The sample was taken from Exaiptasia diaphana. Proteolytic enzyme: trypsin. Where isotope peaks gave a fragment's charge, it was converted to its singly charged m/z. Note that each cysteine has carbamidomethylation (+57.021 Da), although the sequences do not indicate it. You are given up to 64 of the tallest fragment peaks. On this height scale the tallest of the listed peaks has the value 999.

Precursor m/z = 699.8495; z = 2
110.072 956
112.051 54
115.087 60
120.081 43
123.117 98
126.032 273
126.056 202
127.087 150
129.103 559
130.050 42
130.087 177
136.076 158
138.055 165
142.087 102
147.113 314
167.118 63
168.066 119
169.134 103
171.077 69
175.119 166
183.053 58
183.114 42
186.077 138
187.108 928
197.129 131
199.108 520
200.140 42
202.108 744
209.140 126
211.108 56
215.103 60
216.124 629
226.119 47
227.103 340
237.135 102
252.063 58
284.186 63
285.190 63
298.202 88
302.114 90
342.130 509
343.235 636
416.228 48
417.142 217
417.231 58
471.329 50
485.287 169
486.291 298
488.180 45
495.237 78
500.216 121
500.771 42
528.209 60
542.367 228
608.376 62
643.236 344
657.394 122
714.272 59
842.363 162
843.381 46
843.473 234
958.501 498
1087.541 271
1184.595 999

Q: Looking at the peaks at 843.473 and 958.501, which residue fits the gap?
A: Subtraction gives 115.028, which matches the residue mass of aspartate (D) (115.027).

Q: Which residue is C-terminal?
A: It is lysine (K).

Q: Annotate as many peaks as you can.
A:
* 147.113 = y1 +K
* 343.235 = y3 +PV
* 471.329 = y4 +K
* 542.367 = y5 +A
* 657.394 = y6 +D
* 843.473 = y7 +W
* 958.501 = y8 +D
* 1087.541 = y9 +E
* 1184.595 = y10 +P
* 215.103 = b2 +DV
* 129.103 = y1-18
* 130.087 = y1-17
* 187.108 = a2
* 342.130 = int(PED)
* 417.142 = int(DWD)
* 488.180 = int(DWDA)
* 528.209 = int(PEDW)
* 643.236 = int(PEDWD)
* 714.272 = int(PEDWDA)

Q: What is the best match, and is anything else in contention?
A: DVPEDWDAKPVK
Confidence: 99%
Alternative assignments: none in contention

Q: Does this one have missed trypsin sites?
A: Missed sites: 0.

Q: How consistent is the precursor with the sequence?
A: Expected m/z 699.8486; deviation +1.3 ppm.

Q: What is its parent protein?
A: Protein disulfide-isomerase (A0A913X8F3), residues 356 to 367.

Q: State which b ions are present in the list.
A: b2.